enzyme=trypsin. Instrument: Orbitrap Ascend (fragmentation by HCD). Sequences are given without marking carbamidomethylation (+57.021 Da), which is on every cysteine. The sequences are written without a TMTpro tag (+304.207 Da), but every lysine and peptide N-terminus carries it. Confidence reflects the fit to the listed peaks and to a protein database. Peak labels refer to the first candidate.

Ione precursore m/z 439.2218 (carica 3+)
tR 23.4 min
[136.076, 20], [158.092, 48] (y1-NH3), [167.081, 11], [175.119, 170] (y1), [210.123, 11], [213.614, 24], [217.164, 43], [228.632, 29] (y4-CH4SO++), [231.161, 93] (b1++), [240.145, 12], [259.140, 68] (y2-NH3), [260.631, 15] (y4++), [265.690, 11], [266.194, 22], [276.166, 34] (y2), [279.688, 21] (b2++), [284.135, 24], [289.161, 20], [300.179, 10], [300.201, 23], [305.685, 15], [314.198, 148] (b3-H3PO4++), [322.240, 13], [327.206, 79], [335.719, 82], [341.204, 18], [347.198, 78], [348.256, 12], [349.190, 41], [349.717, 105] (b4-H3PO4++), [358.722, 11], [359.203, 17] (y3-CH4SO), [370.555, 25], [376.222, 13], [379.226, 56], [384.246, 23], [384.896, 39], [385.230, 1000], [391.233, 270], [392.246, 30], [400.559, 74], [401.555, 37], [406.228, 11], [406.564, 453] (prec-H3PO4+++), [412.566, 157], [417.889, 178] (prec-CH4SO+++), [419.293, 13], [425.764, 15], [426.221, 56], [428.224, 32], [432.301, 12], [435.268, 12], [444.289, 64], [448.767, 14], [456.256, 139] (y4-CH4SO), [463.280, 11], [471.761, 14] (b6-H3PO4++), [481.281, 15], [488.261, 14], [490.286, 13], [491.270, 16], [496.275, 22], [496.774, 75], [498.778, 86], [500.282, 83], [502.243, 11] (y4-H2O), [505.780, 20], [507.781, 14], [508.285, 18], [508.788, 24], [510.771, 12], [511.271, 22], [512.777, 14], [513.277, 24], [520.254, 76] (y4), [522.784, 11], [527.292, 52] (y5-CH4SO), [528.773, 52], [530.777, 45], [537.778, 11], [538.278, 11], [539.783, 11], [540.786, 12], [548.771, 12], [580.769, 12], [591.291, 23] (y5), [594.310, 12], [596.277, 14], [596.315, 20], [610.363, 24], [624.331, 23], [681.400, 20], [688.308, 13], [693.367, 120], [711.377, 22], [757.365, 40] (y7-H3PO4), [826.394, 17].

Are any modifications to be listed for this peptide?
Yes, list phosphorylation on S3 and oxidation on M6.

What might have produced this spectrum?
RPS[+79.9663]APM[+15.9949]TR
Assignment confidence: very strong, 99%

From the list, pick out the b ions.
b1 and b2.

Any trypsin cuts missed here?
Missed sites: 0.